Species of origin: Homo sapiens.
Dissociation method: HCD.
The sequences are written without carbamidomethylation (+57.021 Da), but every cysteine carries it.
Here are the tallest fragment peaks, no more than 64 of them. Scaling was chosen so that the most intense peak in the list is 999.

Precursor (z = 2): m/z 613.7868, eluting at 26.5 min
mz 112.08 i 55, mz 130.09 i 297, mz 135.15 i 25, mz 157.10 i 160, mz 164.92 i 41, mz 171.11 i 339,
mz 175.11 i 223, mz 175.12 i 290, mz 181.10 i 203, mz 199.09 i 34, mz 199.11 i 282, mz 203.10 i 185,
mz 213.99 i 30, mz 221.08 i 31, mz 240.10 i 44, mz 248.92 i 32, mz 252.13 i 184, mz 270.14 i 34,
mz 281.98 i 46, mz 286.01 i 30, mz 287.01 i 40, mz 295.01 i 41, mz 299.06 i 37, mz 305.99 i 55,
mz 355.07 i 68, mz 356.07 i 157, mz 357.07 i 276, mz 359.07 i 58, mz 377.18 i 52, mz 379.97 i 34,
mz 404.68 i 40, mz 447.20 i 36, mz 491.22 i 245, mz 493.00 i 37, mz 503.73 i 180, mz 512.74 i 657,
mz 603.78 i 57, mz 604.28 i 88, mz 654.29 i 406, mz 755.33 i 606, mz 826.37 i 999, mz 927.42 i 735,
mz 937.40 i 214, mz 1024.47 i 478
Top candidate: TTPTATYNSDR (0.99)
Modifications: none
Formula: C50H79N15O21
Calculated mass: 1225.5575 Da
Precursor mass error: +1.3 ppm
Intensity explained: 75%
Backbone bonds with an ion: 8 of 10
Protein: Voltage-dependent calcium channel gamma-2 subunit (CACNG2, Q9Y698)
Protein positions: 282-292
Order not shown by the fragments: S9-D10
Matched peaks: int(TP-CO) 171.11, a_2 175.11, y_1 175.12, int(TP-H2O) 181.10, int(TP) 199.11, b_2 203.10, int(PTA-H2O) 252.13, int(PTA) 270.14, y_3 377.18, y_7-H2O 2+ 404.68, y_4 491.22, y_9-H2O 2+ 503.73, y_9 2+ 512.74, y_5 654.29, y_6 755.33, y_7 826.37, y_8 927.42, y_9 1024.47